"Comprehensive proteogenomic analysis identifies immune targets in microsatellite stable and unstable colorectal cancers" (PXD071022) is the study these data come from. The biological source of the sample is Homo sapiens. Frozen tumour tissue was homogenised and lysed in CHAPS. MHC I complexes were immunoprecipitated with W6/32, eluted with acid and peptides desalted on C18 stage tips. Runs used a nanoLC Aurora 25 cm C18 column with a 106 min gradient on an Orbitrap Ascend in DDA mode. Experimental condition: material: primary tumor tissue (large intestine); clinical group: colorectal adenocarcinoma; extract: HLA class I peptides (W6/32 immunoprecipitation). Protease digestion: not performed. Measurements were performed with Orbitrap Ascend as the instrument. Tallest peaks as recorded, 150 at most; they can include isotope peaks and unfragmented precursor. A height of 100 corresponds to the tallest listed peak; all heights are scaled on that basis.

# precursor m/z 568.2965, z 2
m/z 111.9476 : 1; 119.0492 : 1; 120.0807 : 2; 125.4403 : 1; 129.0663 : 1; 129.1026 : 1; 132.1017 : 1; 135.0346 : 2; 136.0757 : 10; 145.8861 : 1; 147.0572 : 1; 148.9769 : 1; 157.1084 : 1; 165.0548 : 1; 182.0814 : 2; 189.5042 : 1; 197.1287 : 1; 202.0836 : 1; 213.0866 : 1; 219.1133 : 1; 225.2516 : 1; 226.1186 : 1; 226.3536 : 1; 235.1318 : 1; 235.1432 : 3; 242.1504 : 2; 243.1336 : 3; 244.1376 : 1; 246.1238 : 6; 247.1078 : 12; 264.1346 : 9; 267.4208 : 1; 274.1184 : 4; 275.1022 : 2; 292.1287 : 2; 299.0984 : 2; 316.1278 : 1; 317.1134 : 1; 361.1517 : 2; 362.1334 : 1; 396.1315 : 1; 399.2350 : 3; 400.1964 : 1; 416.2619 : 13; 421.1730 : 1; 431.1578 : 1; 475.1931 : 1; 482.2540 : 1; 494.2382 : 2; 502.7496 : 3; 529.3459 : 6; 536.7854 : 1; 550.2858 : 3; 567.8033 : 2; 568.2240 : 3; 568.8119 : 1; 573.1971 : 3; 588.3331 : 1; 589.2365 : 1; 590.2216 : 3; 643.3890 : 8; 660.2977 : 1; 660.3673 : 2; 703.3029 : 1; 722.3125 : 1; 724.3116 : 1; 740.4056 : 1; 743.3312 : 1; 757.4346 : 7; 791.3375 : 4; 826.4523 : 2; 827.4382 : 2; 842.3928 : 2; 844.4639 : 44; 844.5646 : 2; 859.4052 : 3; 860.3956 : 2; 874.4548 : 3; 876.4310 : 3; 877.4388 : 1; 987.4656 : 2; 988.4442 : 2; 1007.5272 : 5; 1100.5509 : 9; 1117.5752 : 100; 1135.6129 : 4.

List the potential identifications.
QYSNNIRQL - firm, 99%

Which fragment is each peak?
132.1017 y1, 136.0757 Y immonium, 202.0836 internal SN, 242.1504 y2-H2O, 243.1336 y2-NH3, 244.1376 y2-NH3 13C, 264.1346 a2, 274.1184 b2-H2O, 275.1022 b2-NH3, 292.1287 b2, 316.1278 internal SNN, 361.1517 b3-H2O, 362.1334 b3-NH3, 399.2350 y3-NH3, 416.2619 y3, 475.1931 b4-H2O, 494.2382 b8-NH3²⁺, 502.7496 b8²⁺, 529.3459 y4, 589.2365 b5-H2O, 590.2216 b5-NH3, 643.3890 y5, 703.3029 b6-NH3, 740.4056 y6-NH3, 757.4346 y6, 826.4523 y7-H2O, 827.4382 y7-NH3, 844.4639 y7, 859.4052 b7-NH3, 876.4310 b7, 877.4388 b7 13C, 987.4656 b8-NH3, 1007.5272 y8

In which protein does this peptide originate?
Ubiquitin-like modifier-activating enzyme 1 (UBA1, P22314), residues 717 to 725.

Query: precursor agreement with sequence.
The m/z should be 568.2964 in theory, so the error is +0.2 ppm.